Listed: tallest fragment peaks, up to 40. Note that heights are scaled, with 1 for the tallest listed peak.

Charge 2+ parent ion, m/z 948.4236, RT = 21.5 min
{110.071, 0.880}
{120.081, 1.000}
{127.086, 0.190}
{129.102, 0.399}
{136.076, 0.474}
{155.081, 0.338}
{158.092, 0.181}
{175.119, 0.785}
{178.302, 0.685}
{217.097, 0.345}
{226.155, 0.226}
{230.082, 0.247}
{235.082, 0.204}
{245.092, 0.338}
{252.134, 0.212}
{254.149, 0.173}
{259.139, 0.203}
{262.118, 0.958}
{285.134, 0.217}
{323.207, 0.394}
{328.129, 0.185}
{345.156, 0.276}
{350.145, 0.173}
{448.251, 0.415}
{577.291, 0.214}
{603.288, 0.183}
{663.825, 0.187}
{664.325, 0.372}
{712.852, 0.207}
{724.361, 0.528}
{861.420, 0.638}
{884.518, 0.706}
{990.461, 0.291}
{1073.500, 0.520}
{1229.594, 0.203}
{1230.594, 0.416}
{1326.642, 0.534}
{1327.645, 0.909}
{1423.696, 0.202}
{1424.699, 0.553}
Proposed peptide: FNM[Oxidation]PPGVM[Oxidation]EHFETATR
Estimated probability: 90%
Modifications: oxidation on M3 and oxidation on M8; Chemical formula: C82H122N22O26S2; Calculated monoisotopic mass: 1894.8342 Da; Precursor error: -0.8 ppm; Share of listed intensity explained: 53%; Backbone bonds with an ion: 7 of 15; Residues whose order the peaks leave open: F1-N2, M3-M8, T13-T15
Fragment ions:
{110.071, 0.880} <Imm-H>
{120.081, 1.000} <Imm-F>
{127.086, 0.190} <unknown>
{129.102, 0.399} <unknown>
{136.076, 0.474} <unknown>
{155.081, 0.338} <unknown>
{158.092, 0.181} <y1-NH3>
{175.119, 0.785} <y1>
{178.302, 0.685} <unknown>
{217.097, 0.345} <unknown>
{226.155, 0.226} <unknown>
{230.082, 0.247} <unknown>
{235.082, 0.204} <unknown>
{245.092, 0.338} <b2-NH3>
{252.134, 0.212} <internal PPG>
{254.149, 0.173} <internal PGV>
{259.139, 0.203} <y2-NH3>
{262.118, 0.958} <b2>
{285.134, 0.217} <unknown>
{323.207, 0.394} <unknown>
{328.129, 0.185} <unknown>
{345.156, 0.276} <b3-CH4SO>
{350.145, 0.173} <unknown>
{448.251, 0.415} <y4>
{577.291, 0.214} <y5>
{603.288, 0.183} <unknown>
{663.825, 0.187} <unknown>
{664.325, 0.372} <unknown>
{712.852, 0.207} <unknown>
{724.361, 0.528} <y6>
{861.420, 0.638} <y7>
{884.518, 0.706} <unknown>
{990.461, 0.291} <y8>
{1073.500, 0.520} <y9-CH4SO>
{1229.594, 0.203} <y11-CH4SO>
{1230.594, 0.416} <unknown>
{1326.642, 0.534} <y12-CH4SO>
{1327.645, 0.909} <unknown>
{1423.696, 0.202} <y13-CH4SO>
{1424.699, 0.553} <unknown>

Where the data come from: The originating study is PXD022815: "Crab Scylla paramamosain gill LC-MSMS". The sample analysed here came from Scylla paramamosain. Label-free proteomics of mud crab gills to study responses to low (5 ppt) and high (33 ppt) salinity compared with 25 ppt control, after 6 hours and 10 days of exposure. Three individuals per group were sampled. The proteins underwent trypsin digestion. Setup: Orbitrap Fusion Lumos, HCD.